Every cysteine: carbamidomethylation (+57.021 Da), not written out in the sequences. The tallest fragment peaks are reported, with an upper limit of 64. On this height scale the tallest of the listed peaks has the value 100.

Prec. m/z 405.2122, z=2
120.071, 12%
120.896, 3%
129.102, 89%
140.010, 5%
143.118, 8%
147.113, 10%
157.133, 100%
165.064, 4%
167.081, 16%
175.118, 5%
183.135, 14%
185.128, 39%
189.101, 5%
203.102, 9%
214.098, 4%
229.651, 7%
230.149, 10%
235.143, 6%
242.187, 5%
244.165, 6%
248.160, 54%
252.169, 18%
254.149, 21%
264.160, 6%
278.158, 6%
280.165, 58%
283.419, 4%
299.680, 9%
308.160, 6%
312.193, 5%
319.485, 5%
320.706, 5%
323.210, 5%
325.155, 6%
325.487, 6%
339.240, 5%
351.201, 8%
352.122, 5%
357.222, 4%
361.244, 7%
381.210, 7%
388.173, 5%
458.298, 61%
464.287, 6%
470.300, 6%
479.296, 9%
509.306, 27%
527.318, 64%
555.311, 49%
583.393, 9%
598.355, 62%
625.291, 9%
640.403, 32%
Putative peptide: IAS[+79.9663]PITK
Conf.: 0.40
Alternatives: IAS[+79.9663]IPTK (0.35)
The peaks leave doubt about the order of one residue pair.
Precursor neutral mass: 808.410 Da
Interpreted peaks, assuming the first: y1-18 = 129.102, y1 = 147.113, a2 = 157.133, b2 = 185.128, y4(2+) = 229.651, y2-18 = 230.149, y2 = 248.160, b3-98 = 254.149, y5-98(2+) = 264.160, y6-98(2+) = 299.680, int(PIT) = 312.193, b4-98 = 351.201, b3 = 352.122, y3 = 361.244, y4 = 458.298, b5-98 = 464.287, y5-98 = 527.318, y6-98 = 598.355, y5 = 625.291

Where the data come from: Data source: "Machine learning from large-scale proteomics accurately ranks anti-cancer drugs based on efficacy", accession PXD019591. The sample comes from Homo sapiens. Sample conditions: material: cancer cell line. Digestion protease: trypsin. Instrument used: Q Exactive Plus.